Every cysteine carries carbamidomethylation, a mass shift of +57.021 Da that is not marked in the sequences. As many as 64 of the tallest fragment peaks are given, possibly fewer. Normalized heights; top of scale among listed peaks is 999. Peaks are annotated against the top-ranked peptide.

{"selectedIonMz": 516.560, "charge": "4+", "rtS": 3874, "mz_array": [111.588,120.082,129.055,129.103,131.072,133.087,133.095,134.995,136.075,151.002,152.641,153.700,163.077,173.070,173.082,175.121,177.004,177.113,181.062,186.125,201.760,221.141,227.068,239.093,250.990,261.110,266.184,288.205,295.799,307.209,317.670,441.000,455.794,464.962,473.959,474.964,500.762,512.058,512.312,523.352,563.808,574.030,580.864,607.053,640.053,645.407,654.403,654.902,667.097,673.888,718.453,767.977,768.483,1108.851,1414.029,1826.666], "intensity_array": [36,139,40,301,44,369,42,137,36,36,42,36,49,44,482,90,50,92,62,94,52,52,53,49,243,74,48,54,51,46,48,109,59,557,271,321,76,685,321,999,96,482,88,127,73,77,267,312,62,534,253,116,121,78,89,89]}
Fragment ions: 175.121 -> y1 +R | 288.205 -> y2 +L | 523.352 -> y8^2+ | 580.864 -> y9^2+ +D | 654.403 -> y10^2+ +F | 718.453 -> y11^2+ +K | 767.977 -> y12^2+ +V | 574.030 -> y14^3+ +GK | 607.053 -> y15^3+ +V | 645.407 -> y16^3+ +D | 227.068 -> b2-H2O | 500.762 -> b9-H2O^2+ | 512.058 -> p-H2O^4+ | 512.312 -> p-NH3^4+ | 186.125 -> internal GK | 120.082 -> immonium F | 136.075 -> immonium Y | 654.902 -> y10^2+ M+1 | 768.483 -> y12^2+ M+1
Plausible peptides:
- EDVGKVKFDIRYIVLLR 99%
Modifications: none; Intensity explained: 47%; Protein match: Tubulin--tyrosine ligase-like protein 12 (TTLL12, Q14166); Location: 462-478; Measured neutral mass: 2062.211 Da; Stretches of unproven order: G4-K5, I10-L15

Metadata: Organism: Homo sapiens. Protein cleavage by trypsin. Fragment ions were generated by HCD.